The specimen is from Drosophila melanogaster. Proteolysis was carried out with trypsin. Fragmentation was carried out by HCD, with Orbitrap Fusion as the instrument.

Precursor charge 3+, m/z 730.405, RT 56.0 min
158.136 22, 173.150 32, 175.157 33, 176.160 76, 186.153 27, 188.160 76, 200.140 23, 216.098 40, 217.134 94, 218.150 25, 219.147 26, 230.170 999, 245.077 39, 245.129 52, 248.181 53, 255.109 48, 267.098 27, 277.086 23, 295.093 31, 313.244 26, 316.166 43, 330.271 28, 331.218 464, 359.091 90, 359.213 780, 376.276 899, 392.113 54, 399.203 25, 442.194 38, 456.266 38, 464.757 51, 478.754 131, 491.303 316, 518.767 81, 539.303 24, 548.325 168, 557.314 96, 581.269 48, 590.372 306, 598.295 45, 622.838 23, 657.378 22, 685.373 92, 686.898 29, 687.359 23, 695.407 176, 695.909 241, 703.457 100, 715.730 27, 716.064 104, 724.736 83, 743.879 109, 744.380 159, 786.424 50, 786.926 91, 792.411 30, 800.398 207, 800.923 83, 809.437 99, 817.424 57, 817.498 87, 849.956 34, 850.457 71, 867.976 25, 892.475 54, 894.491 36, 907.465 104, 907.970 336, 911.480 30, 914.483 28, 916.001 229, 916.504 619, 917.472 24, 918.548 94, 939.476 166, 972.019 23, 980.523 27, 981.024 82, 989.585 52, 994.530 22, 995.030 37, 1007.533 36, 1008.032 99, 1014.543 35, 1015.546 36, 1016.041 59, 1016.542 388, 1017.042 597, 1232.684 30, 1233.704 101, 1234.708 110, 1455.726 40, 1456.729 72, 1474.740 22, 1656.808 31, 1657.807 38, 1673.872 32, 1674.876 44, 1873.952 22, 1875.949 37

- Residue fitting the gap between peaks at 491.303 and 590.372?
  Gap: 99.069 | Match: valine (V) | Residue mass: 99.068

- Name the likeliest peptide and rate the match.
  (+229.16)-EPTQDRPFATNIVDK(+229.16) 99%

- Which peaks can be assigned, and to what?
  376.276 [y1 +K(+229.16)]; 491.303 [y2 +D]; 590.372 [y3 +V]; 703.457 [y4 +I]; 817.498 [y5 +N]; 918.548 [y6 +T]; 989.585 [y7 +A]; 1233.704 [y9 +PF]; 695.407 [y10++ +R]; 916.001 [y14++]; 359.213 [b1 +(+229.16)-E]; 456.266 [b2 +P]; 557.314 [b3 +T]; 685.373 [b4 +Q]; 800.398 [b5 +D]; 478.754 [b6++ +R]; 743.879 [b11++]; 849.956 [b13++ +IV]; 907.465 [b14++ +D]; 686.898 [y10-NH3++]; 539.303 [b3-H2O]; 939.476 [b6-NH3]; 518.767 [b7-NH3++]; 331.218 [a1]; 657.378 [a4]; 724.736 [p-NH3+++]; 216.098 [internal TN]; 217.134 [internal PF-CO]; 245.129 [internal PF]; 316.166 [internal PFA]; 442.194 [internal PTQD]; 598.295 [internal PTQDR]; 230.170 [whole tag]; 695.909 [y10++ isotope]; 744.380 [b11++ isotope]; 1234.708 [y9 isotope]

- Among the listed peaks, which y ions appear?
  y1, y2, y3, y4, y5, y6, y7, y9, y10 and y14.

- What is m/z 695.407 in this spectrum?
  m/z 695.407 corresponds to y10++, i.e. the last 10 residues (RPFATNIVDK), charge 2+.